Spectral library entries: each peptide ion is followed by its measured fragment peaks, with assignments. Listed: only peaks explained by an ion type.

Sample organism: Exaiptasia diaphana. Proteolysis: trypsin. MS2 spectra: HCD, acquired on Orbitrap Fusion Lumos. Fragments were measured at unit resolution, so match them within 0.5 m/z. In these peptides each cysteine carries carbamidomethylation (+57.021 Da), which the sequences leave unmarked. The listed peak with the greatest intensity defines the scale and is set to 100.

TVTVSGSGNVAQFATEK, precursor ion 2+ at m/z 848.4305
(120.1,19) (imm F)
(129.2,33) (y1-H2O)
(147.1,14) (y1)
(173.2,100) (a2)
(201.2,69) (b2)
(258.2,17) (y2-H2O)
(276.2,25) (y2)
(284.2,52) (b3-H2O)
(302.3,38) (b3)
(377.2,16) (y3)
(383.3,23) (b4-H2O)
(448.3,21) (y4)
(595.4,30) (y5)
(705.4,12) (y6-H2O)
(723.4,23) (y6)
(794.5,44) (y7)
(795.5,25) (y7 iso1)
(893.5,14) (y8)
(1064.6,22) (y10)
(1065.6,15) (y10 iso1)
(1151.6,14) (y11)
(1208.6,29) (y12)
(1209.7,24) (y12 iso1)
(1295.7,47) (y13)
(1296.6,46) (y13 iso1)
Confidence: almost certain

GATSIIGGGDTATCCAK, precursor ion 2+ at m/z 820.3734
(129.1,18) (b2)
(147.2,8) (y1)
(201.1,7) (y2-NH3)
(212.2,7) (b3-H2O)
(230.2,12) (b3)
(299.2,40) (b4-H2O)
(317.3,11) (b4)
(378.2,11) (y3)
(402.3,13) (a5)
(412.2,29) (b5-H2O)
(430.3,12) (b5)
(525.4,9) (b6-H2O)
(538.3,20) (y4)
(639.4,26) (y5 or b8-H2O)
(710.4,11) (y6)
(756.5,8) (y15^2)
(926.4,7) (y8)
(983.5,12) (y9)
(1040.5,27) (y10)
(1041.5,11) (y10 iso1)
(1079.5,9) (y11-H2O)
(1097.5,100) (y11)
(1098.5,44) (y11 iso1)
(1210.6,57) (y12)
(1211.6,29) (y12 iso1)
Confidence: almost certain